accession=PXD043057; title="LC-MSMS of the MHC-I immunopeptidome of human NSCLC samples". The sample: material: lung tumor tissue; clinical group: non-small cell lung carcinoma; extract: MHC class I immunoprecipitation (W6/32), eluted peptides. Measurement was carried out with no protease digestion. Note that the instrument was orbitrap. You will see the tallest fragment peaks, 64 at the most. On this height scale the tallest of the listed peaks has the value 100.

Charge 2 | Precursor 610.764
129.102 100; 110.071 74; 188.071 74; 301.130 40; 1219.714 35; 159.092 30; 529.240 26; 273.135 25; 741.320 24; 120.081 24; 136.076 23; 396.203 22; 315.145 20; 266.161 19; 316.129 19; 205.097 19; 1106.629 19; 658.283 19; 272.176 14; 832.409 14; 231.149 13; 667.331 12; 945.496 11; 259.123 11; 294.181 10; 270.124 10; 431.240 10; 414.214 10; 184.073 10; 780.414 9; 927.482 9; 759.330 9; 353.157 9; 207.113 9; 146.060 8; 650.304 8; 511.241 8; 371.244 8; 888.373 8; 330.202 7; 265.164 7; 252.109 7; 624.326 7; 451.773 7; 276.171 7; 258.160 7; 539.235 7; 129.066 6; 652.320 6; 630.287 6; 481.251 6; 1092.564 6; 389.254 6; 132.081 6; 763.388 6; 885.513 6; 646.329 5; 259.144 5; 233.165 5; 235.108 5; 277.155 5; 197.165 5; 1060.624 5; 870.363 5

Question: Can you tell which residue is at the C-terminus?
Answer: Tryptophan [W].

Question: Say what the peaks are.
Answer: y1+ +W = 205.097; b2+ +HY = 301.130; b3+ +L = 414.214; b4+ +D = 529.240; b5+ +E = 658.283; b6+ +T = 759.330; b7+ +E = 888.373; y2-H2O+ = 315.145; y2-NH3+ = 316.129; b3-H2O+ = 396.203; b6-H2O+ = 741.320; b7-H2O+ = 870.363; a2+ = 273.135; a5+ = 630.287; immonium H = 110.071; immonium Y = 136.076; immonium W = 159.092

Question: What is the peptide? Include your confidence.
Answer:
1. HYLDETEQW (99%)
Another precursor seems to contribute: KFIWTNHKF (2+, m/z 610.83): b2+ = 276.171; y2+ = 294.181; b3+ = 389.254; y3+ = 431.240; y5+ = 646.329; y6+ = 832.409; b7+ = 927.482; y7+ = 945.496; y8+ = 1092.564